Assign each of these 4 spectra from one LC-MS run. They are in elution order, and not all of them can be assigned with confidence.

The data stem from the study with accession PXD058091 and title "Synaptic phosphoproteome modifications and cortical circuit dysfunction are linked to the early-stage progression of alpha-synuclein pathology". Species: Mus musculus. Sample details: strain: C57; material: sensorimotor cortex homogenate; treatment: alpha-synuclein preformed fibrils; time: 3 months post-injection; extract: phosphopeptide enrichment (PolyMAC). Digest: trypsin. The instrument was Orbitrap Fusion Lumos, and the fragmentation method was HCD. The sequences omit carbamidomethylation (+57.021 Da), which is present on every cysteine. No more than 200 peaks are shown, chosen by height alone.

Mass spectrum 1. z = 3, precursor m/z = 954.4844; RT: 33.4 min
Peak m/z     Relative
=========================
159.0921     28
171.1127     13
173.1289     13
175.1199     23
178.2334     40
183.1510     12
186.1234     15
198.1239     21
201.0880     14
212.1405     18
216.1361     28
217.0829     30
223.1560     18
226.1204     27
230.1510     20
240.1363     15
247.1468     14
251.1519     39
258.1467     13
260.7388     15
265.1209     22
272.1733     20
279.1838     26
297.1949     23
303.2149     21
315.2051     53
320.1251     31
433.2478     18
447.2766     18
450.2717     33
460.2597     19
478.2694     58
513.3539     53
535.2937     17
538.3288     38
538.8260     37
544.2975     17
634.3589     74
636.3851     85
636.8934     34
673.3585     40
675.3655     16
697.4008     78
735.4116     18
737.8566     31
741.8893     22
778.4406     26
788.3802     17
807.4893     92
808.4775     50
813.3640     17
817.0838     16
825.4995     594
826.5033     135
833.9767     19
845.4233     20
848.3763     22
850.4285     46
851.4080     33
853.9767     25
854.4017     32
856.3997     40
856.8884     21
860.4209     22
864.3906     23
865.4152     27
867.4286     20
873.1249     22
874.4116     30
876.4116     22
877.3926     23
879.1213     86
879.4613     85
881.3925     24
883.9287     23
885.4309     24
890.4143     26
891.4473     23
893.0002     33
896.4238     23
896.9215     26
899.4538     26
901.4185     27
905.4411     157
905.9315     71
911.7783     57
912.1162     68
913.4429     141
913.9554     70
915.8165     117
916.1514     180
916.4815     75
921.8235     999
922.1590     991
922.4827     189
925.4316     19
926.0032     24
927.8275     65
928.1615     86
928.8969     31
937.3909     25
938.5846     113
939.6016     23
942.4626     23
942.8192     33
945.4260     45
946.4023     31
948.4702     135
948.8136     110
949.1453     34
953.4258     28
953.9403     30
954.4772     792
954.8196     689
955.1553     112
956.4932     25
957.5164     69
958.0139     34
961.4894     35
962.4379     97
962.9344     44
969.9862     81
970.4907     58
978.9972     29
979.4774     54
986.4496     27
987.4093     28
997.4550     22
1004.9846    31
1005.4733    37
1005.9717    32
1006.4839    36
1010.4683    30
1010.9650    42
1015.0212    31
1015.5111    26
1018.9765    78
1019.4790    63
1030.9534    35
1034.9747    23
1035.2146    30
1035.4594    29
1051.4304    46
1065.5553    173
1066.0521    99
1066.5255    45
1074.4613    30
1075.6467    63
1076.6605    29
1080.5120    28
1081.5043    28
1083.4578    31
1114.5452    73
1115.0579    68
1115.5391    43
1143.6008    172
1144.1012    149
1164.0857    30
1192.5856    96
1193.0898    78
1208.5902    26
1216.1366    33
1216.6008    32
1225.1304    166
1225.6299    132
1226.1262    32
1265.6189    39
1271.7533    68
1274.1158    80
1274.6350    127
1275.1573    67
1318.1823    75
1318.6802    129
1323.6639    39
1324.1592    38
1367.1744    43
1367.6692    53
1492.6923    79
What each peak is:
303.21: y2 +RK
513.35: y4 +PI
825.50: y7 +PSQ
938.58: y8 +I
1075.65: y9 +H
538.33: y9(2+)
1271.75: y11 +PV
636.39: y11(2+)
891.45: y15(2+)
1114.55: y19(2+)
1164.09: y20(2+) +V
1192.59: y21(2+) +G
1274.12: y22(2+) +Y
1323.66: y23(2+) +V
1367.17: y24(2+) +S
216.14: b2 +KS
315.21: b3 +V
478.27: b4 +Y
535.29: b5 +G
634.36: b6 +V
735.41: b7 +T
850.43: b8 +D
979.48: b9 +E
1080.51: b10 +T
1208.59: b11 +Q
962.44: b17(2+)
1018.98: b18(2+) +I
807.49: y7-18
808.48: y7-17
778.44: y14-98(2+)
893.00: y16-98(2+)
957.52: y17-98(2+)
1015.02: y18-98(2+)
1065.56: y19-98(2+)
1143.60: y21-98(2+)
1225.13: y22-98(2+)
1265.62: y22-17(2+)
1318.18: y24-98(2+)
198.12: b2-18
297.19: b3-18
460.26: b4-18
1492.69: b14-98
913.44: b17-98(2+)
969.99: b18-98(2+)
1010.47: b18-17(2+)
450.27: a4
921.82: parent-98(3+)
948.47: parent-18(3+)
217.08: internal TD
223.16: internal HI-28
226.12: internal QP
240.14: internal GVT-18
251.15: internal HI
258.15: internal GVT
447.28: internal PVHI
538.83: y9(2+)+i
826.50: y7+i
922.16: parent-98(3+)+i
958.01: y17-98(2+)+i
962.93: b17(2+)+i
970.49: b18-98(2+)+i
1010.97: b18-17(2+)+i
1019.48: b18(2+)+i
1066.05: y19-98(2+)+i
1144.10: y21-98(2+)+i
1193.09: y21(2+)+i
1225.63: y22-98(2+)+i
1226.13: y22-98(2+)+2i
1318.68: y24-98(2+)+i
1324.16: y23(2+)+i
1367.67: y24(2+)+i
Possible identities: {"KSVYGVTDETQSQS(ph)PVHIPSQPIRK": "80%", "KSVYGVTDETQS(ph)QSPVHIPSQPIRK": "20%"}
These differ only in where the modification sits.
Taxon: Mus musculus | Precursor neutral mass: 2860.431 Da

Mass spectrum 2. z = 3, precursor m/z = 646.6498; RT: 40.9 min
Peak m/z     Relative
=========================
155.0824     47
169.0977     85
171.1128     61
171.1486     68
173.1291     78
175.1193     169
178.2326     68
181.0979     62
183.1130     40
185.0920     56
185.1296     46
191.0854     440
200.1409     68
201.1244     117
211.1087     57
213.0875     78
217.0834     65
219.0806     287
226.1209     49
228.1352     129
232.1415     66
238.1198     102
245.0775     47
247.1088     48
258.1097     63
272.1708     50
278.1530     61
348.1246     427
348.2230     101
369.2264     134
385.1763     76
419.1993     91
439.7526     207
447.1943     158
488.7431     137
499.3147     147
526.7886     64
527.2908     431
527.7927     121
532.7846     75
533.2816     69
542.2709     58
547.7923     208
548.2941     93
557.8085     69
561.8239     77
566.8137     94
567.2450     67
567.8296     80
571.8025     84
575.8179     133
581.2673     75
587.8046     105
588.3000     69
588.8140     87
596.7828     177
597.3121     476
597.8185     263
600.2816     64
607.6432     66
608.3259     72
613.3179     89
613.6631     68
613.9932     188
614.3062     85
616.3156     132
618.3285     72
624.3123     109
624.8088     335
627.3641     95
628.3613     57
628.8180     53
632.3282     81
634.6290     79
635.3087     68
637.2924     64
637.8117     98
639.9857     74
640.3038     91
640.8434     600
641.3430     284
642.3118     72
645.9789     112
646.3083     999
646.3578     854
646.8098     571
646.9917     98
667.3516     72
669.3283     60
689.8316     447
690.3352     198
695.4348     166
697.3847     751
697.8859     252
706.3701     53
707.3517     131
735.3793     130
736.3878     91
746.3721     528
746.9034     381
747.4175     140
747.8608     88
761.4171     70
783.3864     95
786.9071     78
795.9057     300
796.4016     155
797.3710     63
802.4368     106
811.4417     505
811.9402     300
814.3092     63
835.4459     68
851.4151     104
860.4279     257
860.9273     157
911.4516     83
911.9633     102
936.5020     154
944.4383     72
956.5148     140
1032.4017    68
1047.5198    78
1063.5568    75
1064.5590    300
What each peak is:
175.12: y1 +R
499.31: y4 +PAR
695.43: y6 +PV
348.22: y6(2+)
488.74: y9(2+) +GGS(ph)
596.78: y11(2+) +TD
689.83: y13(2+) +SV
795.91: y15(2+) +VL
860.43: y16(2+) +E
219.08: b2 +SM
348.12: b3 +E
447.19: b4 +V
746.37: b7 +LSV
439.75: y9-98(2+)
547.79: y11-98(2+)
637.81: y12-17(2+)
640.84: y13-98(2+)
697.38: y14-98(2+)
786.91: y15-18(2+)
811.44: y16-98(2+)
851.42: y16-18(2+)
542.27: b5-18
944.44: b9-18
191.09: a2
419.20: a4
613.99: parent-98(3+)
169.10: internal PA
173.13: internal LS-28
183.11: internal LS-18
201.12: internal LS
217.08: internal TD
548.29: y11-98(2+)+i
641.34: y13-98(2+)+i
690.34: y13(2+)+i
697.89: y14-98(2+)+i
796.40: y15(2+)+i
811.94: y16-98(2+)+i
860.93: y16(2+)+i
Possible identities: {"SMEVLSVTDGGS(ph)PVPARR": "99%"}
Mods: phosphorylation on S12 | Molecular formula: C77H133N24O30PS | Taxon: Mus musculus | Precursor neutral mass: 1936.928 Da

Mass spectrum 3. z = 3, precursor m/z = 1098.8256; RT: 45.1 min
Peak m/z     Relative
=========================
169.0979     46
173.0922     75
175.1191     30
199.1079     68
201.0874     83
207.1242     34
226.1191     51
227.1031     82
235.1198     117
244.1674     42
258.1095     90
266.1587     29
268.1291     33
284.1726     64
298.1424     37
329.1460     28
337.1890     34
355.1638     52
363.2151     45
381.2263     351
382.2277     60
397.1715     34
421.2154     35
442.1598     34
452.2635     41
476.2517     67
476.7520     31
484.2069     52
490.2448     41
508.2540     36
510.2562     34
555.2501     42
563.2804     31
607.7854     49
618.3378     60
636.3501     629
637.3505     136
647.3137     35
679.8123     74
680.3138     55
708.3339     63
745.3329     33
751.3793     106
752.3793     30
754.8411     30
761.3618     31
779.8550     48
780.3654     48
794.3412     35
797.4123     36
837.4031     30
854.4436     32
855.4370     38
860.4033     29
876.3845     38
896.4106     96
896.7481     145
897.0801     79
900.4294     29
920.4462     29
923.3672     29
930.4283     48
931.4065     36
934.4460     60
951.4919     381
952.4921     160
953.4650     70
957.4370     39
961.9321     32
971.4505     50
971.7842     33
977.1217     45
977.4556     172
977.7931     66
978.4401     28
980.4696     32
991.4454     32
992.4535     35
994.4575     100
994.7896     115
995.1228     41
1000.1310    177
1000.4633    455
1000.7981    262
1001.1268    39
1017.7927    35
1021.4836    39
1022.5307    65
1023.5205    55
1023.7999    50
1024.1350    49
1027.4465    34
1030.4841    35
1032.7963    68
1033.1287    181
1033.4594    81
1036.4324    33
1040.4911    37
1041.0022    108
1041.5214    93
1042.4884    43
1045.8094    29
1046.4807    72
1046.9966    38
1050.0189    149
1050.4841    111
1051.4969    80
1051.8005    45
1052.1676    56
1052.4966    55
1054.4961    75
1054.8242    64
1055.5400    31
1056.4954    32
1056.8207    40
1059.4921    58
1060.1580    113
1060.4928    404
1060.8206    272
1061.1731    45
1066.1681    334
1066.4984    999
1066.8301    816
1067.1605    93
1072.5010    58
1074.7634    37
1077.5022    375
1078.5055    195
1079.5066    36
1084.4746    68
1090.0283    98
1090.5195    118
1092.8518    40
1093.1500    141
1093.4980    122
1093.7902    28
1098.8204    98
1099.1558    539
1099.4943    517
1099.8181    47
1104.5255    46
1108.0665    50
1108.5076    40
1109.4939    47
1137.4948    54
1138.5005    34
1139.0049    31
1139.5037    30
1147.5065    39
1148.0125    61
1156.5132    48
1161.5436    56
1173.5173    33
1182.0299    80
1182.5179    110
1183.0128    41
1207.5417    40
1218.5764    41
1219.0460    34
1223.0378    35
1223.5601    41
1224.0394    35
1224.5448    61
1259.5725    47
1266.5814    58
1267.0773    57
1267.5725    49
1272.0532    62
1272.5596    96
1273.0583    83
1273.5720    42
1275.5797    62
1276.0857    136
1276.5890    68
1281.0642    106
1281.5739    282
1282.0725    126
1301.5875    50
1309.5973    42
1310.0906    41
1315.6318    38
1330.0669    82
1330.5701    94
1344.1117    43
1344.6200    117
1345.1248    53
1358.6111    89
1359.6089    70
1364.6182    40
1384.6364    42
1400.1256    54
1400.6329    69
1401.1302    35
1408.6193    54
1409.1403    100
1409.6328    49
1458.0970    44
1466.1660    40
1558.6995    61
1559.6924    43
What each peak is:
284.17: y2 +HK
381.23: y3 +P
452.26: y4 +A
636.35: y6 +PS
751.38: y7 +D
1077.50: y10 +PND
607.79: y11(2+) +H
1301.59: y12 +S
1358.61: y13 +G
679.81: y13(2+)
1558.70: y15 +AE
779.86: y15(2+)
930.43: y18(2+) +STI
1030.48: y20(2+) +SL
1218.58: y23(2+) +DNF
1275.58: y24(2+) +N
1344.11: y25(2+) +H
977.12: y27(3+) +EL
199.11: b2 +TP
1109.49: b20(2+)
1330.07: b24(2+)
363.22: y3-18
618.34: y6-18
1059.49: y10-18
1021.48: y20-18(2+)
1266.58: y24-18(2+)
268.13: b3-98
397.17: b4-98
510.26: b5-98
647.31: b6-98
761.36: b7-98
876.38: b8-98
1137.49: b10-98
1224.54: b11-98
1060.49: b20-98(2+)
1223.56: b23-98(2+)
1281.06: b24-98(2+)
1408.62: b27-98(2+)
1066.17: parent-98(3+)
1093.15: parent-17(3+)
1098.82: parent(3+)
258.11: internal AEG
442.16: internal PNDD
490.24: internal PSAPH
382.23: y3+i
637.35: y6+i
680.31: y13(2+)+i
752.38: y7+i
1066.50: parent-98(3+)+i
1066.83: parent-98(3+)+2i
1067.16: parent-98(3+)+3i
1078.51: y10+i
1079.51: y10+2i
1138.50: b10-98+i
1139.50: b10-98+2i
1267.08: y24-18(2+)+i
1267.57: y24-18(2+)+2i
1276.09: y24(2+)+i
1276.59: y24(2+)+2i
1281.57: b24-98(2+)+i
1282.07: b24-98(2+)+2i
1330.57: b24(2+)+i
1344.62: y25(2+)+i
1345.12: y25(2+)+2i
1359.61: y13+i
1559.69: y15+i
Possible identities: {"TPS(ph)ELHNDNFSLSTIAEGSHPNDDPSAPHK": "55%", "T(ph)PSELHNDNFSLSTIAEGSHPNDDPSAPHK": "40%"}
These differ only in where the modification sits.
Taxon: Mus musculus | Precursor neutral mass: 3293.455 Da

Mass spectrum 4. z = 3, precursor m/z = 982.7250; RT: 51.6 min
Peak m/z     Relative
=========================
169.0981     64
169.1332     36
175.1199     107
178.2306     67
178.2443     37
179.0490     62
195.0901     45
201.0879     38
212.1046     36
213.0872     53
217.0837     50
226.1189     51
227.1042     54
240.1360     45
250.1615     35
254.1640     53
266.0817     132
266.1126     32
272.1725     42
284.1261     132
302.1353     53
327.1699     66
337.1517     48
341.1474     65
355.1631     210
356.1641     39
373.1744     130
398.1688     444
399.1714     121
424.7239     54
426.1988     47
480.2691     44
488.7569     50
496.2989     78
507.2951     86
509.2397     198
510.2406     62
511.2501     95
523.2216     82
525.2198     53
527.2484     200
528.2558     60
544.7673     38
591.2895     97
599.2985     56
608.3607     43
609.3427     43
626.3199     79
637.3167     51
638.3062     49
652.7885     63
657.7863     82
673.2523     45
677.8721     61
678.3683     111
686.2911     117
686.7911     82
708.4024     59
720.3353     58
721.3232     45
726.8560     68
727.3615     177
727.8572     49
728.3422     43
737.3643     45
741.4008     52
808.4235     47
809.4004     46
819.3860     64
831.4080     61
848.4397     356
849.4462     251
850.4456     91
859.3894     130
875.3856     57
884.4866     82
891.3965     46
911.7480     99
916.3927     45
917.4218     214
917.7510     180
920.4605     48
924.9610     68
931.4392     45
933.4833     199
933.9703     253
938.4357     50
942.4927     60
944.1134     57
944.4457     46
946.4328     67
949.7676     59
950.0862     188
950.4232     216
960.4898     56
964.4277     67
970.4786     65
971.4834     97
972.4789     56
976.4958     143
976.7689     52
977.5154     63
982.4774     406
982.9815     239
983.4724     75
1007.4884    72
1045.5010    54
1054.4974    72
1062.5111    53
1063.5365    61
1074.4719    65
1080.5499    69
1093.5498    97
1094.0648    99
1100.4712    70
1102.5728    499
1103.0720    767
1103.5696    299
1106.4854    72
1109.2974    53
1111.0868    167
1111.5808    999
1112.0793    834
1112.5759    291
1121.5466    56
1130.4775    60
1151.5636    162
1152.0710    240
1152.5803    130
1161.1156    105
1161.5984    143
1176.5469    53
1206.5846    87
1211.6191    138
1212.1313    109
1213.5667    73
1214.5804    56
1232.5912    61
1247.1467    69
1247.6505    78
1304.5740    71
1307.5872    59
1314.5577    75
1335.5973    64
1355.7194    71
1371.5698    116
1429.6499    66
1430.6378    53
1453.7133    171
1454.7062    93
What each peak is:
175.12: y1 +R
496.30: y4 +HAL
875.39: y7 +S(ph)PD
946.43: y8 +A
509.24: y9(2+) +A
1074.47: y10 +G
1304.57: y12 +TE
652.79: y12(2+)
195.09: b2 +HG
599.30: b5 +YQL
728.34: b6 +E
859.39: b7 +M
916.39: b8 +G
848.44: y8-98
424.72: y8-98(2+)
976.50: y10-98
488.76: y10-98(2+)
1206.58: y12-98
1100.47: b10-98
1314.56: b12-98
657.79: b12-98(2+)
950.09: parent-98(3+)
849.45: y8-98+i
850.45: y8-98+2i
950.42: parent-98(3+)+i
Possible identities: {"HGYQLEMGS(ph)DVDTETEGAAS(ph)PDHALR": "80%", "HGYQLEMGSDVDT(ph)ETEGAAS(ph)PDHALR": "5%"}
These differ only in where the modification sits.
Taxon: Mus musculus | Precursor neutral mass: 2945.153 Da